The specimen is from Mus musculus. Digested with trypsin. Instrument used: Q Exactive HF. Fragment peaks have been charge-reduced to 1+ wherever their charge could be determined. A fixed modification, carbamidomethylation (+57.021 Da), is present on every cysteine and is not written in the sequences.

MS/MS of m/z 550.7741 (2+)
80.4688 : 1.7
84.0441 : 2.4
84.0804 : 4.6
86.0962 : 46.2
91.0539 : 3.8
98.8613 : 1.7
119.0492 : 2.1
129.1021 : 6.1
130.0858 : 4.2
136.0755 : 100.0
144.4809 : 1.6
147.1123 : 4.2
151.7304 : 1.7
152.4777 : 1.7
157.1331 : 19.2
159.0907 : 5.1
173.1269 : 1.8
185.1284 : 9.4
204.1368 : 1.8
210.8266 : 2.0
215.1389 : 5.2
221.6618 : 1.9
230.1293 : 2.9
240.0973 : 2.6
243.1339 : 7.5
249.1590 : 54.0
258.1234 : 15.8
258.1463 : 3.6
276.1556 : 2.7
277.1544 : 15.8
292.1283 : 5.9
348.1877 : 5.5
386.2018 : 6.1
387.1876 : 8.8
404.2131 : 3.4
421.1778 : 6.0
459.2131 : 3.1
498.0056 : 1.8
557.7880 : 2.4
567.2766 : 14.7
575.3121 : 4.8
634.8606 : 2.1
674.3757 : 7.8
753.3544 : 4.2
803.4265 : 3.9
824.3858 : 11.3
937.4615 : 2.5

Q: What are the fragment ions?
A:
- 147.11: y1 +K
- 276.16: y2 +E
- 404.21: y3 +Q
- 567.28: y4 +Y
- 753.35: y5 +W
- 824.39: y6 +A
- 277.15: b2 +YL
- 348.19: b3 +A
- 129.10: y1-H2O
- 130.09: y1-NH3
- 258.15: y2-H2O
- 386.20: y3-H2O
- 387.19: y3-NH3
- 249.16: a2
- 157.13: LA-CO internal
- 185.13: LA internal
- 230.13: AW-CO internal
- 258.12: AW internal
- 292.13: YQ internal
- 84.04: imm. E-H2O
- 84.08: imm. K-NH3
- 86.10: imm. L/I
- 136.08: imm. Y
- 159.09: imm. W

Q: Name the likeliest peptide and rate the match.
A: YLAWYQEK (99%)